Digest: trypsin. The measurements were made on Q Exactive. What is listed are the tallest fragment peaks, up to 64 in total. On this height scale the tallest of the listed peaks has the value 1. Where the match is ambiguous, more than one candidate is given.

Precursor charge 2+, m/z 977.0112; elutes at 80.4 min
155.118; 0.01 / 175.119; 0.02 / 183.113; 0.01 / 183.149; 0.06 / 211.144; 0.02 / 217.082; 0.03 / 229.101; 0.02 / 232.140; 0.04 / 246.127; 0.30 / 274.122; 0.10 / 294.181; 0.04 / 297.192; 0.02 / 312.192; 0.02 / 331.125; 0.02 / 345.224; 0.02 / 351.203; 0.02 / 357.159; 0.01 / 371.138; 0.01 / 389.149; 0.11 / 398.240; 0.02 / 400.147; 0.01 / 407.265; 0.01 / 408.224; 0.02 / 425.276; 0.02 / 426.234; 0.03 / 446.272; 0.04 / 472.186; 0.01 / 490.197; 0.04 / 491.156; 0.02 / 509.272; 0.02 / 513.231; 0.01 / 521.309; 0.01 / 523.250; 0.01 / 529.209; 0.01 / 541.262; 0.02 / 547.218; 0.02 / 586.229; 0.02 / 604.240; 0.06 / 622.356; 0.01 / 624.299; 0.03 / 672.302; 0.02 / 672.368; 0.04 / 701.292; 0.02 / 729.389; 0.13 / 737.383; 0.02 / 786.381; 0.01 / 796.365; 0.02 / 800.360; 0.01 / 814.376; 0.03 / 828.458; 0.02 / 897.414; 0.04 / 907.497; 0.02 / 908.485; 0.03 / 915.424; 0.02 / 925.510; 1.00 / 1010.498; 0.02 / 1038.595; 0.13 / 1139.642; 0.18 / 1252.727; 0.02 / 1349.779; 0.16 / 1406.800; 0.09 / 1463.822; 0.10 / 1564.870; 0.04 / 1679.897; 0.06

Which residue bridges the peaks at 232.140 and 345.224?
The gap is 113.084, which matches leucine or isoleucine (L/I), residue mass 113.084.

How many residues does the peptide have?
19 residues long.

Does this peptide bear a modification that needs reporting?
Yes; carbamidomethylation on C1.

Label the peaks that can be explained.
175.119: y1 +R, 232.140: y2 +G, 345.224: y3 +L, 446.272: y4 +T, 672.368: y6 +PE, 729.389: y7 +G, 828.458: y8 +V, 925.510: y9 +P, 1038.595: y10 +I, 1139.642: y11 +T, 1252.727: y12 +I, 1349.779: y13 +P, 1406.800: y14 +G, 1463.822: y15 +G, 1564.870: y16 +T, 1679.897: y17 +D, 274.122: b2 +C[+57.0215]I, 389.149: b3 +D, 490.197: b4 +T, 547.218: b5 +G, 604.240: b6 +G, 701.292: b7 +P, 814.376: b8 +I, 915.424: b9 +T, 907.497: y9-H2O, 908.485: y9-NH3, 371.138: b3-H2O, 472.186: b4-H2O, 529.209: b5-H2O, 586.229: b6-H2O, 796.365: b8-H2O, 897.414: b9-H2O, 1010.498: b10-H2O, 246.127: a2, 786.381: a8, 183.149: int. PI-CO, 211.144: int. PI, 217.082: int. DT, 294.181: int. PIT-H2O, 312.192: int. PIT, 331.125: int. DTGG, 351.203: int. PVGP, 425.276: int. PITI

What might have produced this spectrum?
* C[+57.0215]IDTGGPITIPVGPETLGR [confident, 99%]

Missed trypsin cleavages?
It has none.